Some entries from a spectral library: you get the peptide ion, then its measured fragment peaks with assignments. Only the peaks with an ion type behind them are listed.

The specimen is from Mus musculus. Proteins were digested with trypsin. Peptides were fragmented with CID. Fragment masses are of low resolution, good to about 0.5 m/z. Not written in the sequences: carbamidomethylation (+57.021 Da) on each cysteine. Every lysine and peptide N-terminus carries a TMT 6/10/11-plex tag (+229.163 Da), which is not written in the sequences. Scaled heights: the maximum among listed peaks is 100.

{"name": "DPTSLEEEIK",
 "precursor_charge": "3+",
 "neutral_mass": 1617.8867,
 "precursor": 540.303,
 "peakList": [[622.31,100,"b9++"],[376.27,70,"y1+"],[565.84,54,"b8++"],[515.19,22,"a3+"],[489.29,21,"y2+"],[501.29,19,"b7++"],[436.74,8,"b6++"],[872.45,7,"b6+"],[377.34,6,"y1+ 13C"],[618.30,5,"y3+"],[490.27,3,"y2+ 13C"],[1001.37,2,"b7+"]]}
Estimated confidence: 0.98

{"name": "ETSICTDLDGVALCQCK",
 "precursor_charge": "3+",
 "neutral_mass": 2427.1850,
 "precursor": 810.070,
 "peakList": [[746.29,100,"b12++"],[710.81,69,"b11++"],[376.20,41,"y1+"],[624.21,38,"b9-H2O++ or b9-NH3++"],[824.17,33,"y4+"],[664.40,24,"y3+"],[1008.24,24,"y6+"],[661.10,22,"b10++"],[937.24,20,"y5+"],[536.26,18,"y2+"],[825.08,17,"y4+ 13C"],[1026.62,12,"b16++ or y16-H2O++"],[1420.37,12,"b11+"],[633.07,12,"b9++"],[504.80,9,"y6++"],[640.03,9,"y9++"],[660.07,8,"b4+"],[1009.32,8,"y6+ 13C"],[412.62,8,"y4++"],[938.23,7,"y5+ 13C"],[575.26,6,"b8++"],[737.17,6,"b12-H2O++"],[377.17,5,"y1+ 13C"],[1604.51,5,"b13+"]]}
Estimated confidence: 0.99